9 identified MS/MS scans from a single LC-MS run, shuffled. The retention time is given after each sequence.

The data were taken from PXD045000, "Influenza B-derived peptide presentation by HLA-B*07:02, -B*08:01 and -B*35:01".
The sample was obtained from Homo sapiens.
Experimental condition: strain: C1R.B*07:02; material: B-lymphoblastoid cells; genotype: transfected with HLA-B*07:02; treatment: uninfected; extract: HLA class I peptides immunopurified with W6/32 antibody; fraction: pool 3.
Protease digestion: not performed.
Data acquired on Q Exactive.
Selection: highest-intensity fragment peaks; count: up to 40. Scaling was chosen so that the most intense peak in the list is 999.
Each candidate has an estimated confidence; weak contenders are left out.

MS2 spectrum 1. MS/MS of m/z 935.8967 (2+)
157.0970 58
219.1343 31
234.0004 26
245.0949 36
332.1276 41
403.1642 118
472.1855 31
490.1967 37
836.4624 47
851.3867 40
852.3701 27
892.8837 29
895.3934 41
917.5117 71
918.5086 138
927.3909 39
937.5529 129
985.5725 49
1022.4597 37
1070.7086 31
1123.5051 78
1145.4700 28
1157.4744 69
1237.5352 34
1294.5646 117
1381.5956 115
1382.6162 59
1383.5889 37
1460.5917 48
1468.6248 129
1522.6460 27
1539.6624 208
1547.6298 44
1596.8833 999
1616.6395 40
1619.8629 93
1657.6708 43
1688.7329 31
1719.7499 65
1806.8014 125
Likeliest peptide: SPM(ox)ASSGNTGNHSFSSSSL, probability 99%
Marked peaks: 1539.6624 [y16] | 1468.6248 [y15] | 403.1642 [b4] | 1294.5646 [y13] | 1381.5956 [y14] | 1123.5051 [y11] | 1157.4744 [b12] | 1719.7499 [y18-CH4SO] | 157.0970 [a2] | 1460.5917 [b15-H2O] | 1547.6298 [b16-H2O] | 332.1276 [b3] | 851.3867 [y8] | 927.3909 [precursor-NH3++] | 490.1967 [b5] | 1022.4597 [y10] | 1237.5352 [y12] | 472.1855 [b5-H2O] | 219.1343 [y2] | 1522.6460 [y16-NH3]
Eluted at 31.2 min

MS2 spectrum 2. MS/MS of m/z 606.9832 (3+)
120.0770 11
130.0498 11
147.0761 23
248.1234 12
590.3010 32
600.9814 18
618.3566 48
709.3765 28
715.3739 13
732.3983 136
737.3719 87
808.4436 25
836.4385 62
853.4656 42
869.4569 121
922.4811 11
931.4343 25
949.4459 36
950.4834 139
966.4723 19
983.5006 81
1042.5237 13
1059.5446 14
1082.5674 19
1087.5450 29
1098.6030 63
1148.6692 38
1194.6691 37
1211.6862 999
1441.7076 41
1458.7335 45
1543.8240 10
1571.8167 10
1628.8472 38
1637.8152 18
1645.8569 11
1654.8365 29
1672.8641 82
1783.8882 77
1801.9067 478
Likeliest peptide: NGRVYFVNHNTRITQ, probability 99%
Marked peaks: 950.4834 [b8] | 732.3983 [y6] | 869.4569 [y7] | 737.3719 [b6] | 1672.8641 [b14] | 983.5006 [y8] | 836.4385 [b7] | 618.3566 [y5] | 1458.7335 [b12] | 1441.7076 [b12-NH3] | 590.3010 [b5] | 1087.5450 [b9] | 709.3765 [a6] | 808.4436 [a7] | 147.0761 [y1] | 966.4723 [y8-NH3] | 1082.5674 [y9] | 600.9814 [precursor-H2O+++] | 1059.5446 [a9] | 715.3739 [y6-NH3] | 248.1234 [y2] | 130.0498 [y1-NH3] | 1571.8167 [b13] | 1543.8240 [a13]
Eluted at 26.9 min

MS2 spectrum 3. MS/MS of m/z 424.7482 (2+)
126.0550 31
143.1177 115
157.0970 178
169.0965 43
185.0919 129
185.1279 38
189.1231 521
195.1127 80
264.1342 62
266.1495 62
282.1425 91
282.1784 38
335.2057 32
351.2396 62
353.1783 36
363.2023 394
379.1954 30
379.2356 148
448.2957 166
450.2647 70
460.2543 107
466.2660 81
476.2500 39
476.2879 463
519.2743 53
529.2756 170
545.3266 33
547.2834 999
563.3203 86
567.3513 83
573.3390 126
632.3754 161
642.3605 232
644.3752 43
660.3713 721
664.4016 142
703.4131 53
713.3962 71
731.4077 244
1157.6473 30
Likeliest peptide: SPPPPAIAV, probability 99%
Marked peaks: 547.2834 [b6] | 660.3713 [b7] | 189.1231 [y2] | 476.2879 [internal PPPAI] | 363.2023 [internal PPPA] | 731.4077 [b8] | 642.3605 [b7-H2O] | 157.0970 [a2] | 529.2756 [b6-H2O] | 632.3754 [a7] | 379.2356 [internal PPAI] | 664.4016 [y7] | 185.0919 [b2] | 573.3390 [internal PPPPAI] | 460.2543 [internal PPPPA] | 282.1425 [b3] | 567.3513 [y6] | 195.1127 [internal PP] | 713.3962 [b8-H2O] | 264.1342 [b3-H2O] | 266.1495 [internal PPA] | 703.4131 [a8] | 169.0965 [internal PA] | 476.2500 [b5] | 282.1784 [internal PAI] | 185.1279 [internal AI] | 379.1954 [b4]
Eluted at 46.6 min

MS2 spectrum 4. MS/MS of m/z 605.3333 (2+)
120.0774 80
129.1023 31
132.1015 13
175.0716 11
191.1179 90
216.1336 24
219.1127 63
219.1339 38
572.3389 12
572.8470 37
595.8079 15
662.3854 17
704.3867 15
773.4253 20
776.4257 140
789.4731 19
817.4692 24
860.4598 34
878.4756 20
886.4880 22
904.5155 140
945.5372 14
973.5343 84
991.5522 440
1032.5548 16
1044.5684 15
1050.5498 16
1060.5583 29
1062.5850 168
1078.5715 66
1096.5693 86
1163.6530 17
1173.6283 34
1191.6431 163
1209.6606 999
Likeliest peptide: FASKNRISSSL, probability 99%
Marked peaks: 1209.6606 [precursor] | 991.5522 [y9] | 1062.5850 [y10] | 776.4257 [y7] | 904.5155 [b8] | 191.1179 [a2] | 973.5343 [b9-H2O] | 1078.5715 [b10] | 219.1127 [b2] | 219.1339 [y2] | 1060.5583 [b10-H2O] | 817.4692 [b7] | 216.1336 [internal SK] | 886.4880 [b8-H2O] | 789.4731 [a7] | 662.3854 [y6] | 1044.5684 [y10-H2O] | 704.3867 [b6] | 132.1015 [y1] | 175.0716 [internal SS]
Eluted at 26.5 min

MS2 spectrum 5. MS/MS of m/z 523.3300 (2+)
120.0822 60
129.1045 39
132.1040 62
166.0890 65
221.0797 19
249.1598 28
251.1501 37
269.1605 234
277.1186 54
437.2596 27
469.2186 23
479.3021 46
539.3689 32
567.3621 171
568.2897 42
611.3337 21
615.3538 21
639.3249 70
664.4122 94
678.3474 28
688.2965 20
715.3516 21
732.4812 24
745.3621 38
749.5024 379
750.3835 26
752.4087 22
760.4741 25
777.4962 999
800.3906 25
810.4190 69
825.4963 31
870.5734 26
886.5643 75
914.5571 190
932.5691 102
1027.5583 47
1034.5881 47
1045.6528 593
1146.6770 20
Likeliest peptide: RPSLLPLHL, probability 98%
Marked peaks: 777.4962 [b7] | 1045.6528 [precursor] | 749.5024 [a7] | 269.1605 [y2] | 914.5571 [b8] | 567.3621 [b5] | 664.4122 [b6] | 886.5643 [a8] | 132.1040 [y1] | 479.3021 [y4] | 251.1501 [y2-H2O] | 539.3689 [a5] | 760.4741 [b7-NH3]
Eluted at 48.9 min

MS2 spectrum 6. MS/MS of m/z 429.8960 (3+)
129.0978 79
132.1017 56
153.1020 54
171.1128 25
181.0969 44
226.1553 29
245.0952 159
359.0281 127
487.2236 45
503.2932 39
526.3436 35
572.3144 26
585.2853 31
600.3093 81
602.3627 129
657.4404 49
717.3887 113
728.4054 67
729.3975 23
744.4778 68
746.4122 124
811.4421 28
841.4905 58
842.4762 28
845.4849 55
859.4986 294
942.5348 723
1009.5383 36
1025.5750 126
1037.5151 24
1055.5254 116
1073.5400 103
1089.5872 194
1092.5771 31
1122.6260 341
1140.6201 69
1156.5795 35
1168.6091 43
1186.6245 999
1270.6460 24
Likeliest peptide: TPM(ox)PKDVRQSL, probability 99%
Marked peaks: 1186.6245 [y10] | 942.5348 [y8] | 1122.6260 [y10-CH4SO] | 245.0952 [internal PM(ox)] | 602.3627 [y5] | 1025.5750 [y9-CH4SO] | 717.3887 [y6] | 132.1017 [y1] | 845.4849 [y7] | 181.0969 [b2-H2O] | 1168.6091 [y10-H2O] | 503.2932 [y4] | 1156.5795 [b10] | 1092.5771 [b10-CH4SO] | 226.1553 [internal PK] | 171.1128 [a2]
Eluted at 26.6 min

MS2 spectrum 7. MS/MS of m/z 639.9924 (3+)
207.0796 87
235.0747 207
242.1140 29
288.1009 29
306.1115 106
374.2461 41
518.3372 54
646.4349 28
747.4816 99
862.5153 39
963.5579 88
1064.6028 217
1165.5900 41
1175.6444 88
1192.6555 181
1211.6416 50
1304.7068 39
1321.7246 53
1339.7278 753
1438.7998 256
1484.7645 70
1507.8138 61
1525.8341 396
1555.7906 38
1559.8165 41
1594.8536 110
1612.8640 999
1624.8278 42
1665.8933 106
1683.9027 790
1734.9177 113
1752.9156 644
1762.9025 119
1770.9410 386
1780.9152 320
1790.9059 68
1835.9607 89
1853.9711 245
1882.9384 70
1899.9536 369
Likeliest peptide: M(ox)SASSVFQTTDTKSKRK, probability 99%
Marked peaks: 1612.8640 [y14] | 1683.9027 [y15] | 1339.7278 [y11] | 1752.9156 [y16-H2O] | 1525.8341 [y13] | 1770.9410 [y16] | 1438.7998 [y12] | 1064.6028 [y9] | 235.0747 [b2] | 1192.6555 [y10] | 1594.8536 [y14-H2O] | 306.1115 [b3] | 1665.8933 [y15-H2O] | 747.4816 [y6] | 963.5579 [y8] | 1175.6444 [y10-NH3] | 207.0796 [a2] | 1507.8138 [y13-H2O] | 518.3372 [y4] | 1321.7246 [y11-H2O] | 374.2461 [y6++] | 862.5153 [y7] | 242.1140 [b3-CH4SO] | 288.1009 [b3-H2O] | 646.4349 [y5]
Eluted at 19.9 min

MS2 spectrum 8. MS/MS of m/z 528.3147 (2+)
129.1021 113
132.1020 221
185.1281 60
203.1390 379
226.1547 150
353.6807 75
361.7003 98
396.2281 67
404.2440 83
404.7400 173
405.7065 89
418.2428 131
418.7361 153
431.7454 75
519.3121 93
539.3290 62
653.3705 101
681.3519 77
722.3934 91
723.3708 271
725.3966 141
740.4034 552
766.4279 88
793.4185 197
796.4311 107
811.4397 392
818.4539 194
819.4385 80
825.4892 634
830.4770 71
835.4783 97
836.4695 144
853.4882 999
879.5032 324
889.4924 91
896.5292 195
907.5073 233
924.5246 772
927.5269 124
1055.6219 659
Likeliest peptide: KPKGQNSLAL, probability 99%
Marked peaks: 853.4882 [b8] | 924.5246 [b9] | 1055.6219 [precursor] | 825.4892 [a8] | 740.4034 [b7] | 203.1390 [y2] | 723.3708 [b7-NH3] | 132.1020 [y1] | 896.5292 [a9] | 418.7361 [b8-NH3++] | 226.1547 [b2] | 836.4695 [b8-NH3] | 418.2428 [b8-H2O++] | 927.5269 [y9] | 653.3705 [b6] | 361.7003 [b7-H2O++] | 835.4783 [b8-H2O] | 519.3121 [precursor-H2O++] | 722.3934 [b7-H2O] | 830.4770 [y8] | 539.3290 [b5] | 185.1281 [y2-H2O]
Eluted at 23.6 min

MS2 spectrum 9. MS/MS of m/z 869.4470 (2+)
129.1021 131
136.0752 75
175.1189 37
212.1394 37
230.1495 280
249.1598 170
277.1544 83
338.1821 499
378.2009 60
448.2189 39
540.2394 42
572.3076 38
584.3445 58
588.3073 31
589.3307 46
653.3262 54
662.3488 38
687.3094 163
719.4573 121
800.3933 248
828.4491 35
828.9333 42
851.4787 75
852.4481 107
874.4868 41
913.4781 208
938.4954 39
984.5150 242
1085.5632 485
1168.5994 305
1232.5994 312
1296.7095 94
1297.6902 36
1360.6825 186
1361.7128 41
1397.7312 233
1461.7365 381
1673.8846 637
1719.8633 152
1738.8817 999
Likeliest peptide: YITKM(ox)TAIIFSDYR, probability 99%
Marked peaks: 338.1821 [y2] | 1085.5632 [y9] | 1461.7365 [y12] | 1232.5994 [y10] | 1168.5994 [y10-CH4SO] | 230.1495 [internal TK] | 800.3933 [y6] | 984.5150 [y8] | 913.4781 [y7] | 1360.6825 [y11] | 249.1598 [a2] | 687.3094 [y5] | 277.1544 [b2] | 136.0752 [Imm-Y] | 378.2009 [b3] | 653.3262 [b5] | 589.3307 [b5-CH4SO] | 540.2394 [y4] | 938.4954 [b8] | 448.2189 [internal KM(ox)TA] | 212.1394 [internal TK-H2O] | 175.1189 [y1]
Eluted at 44.4 min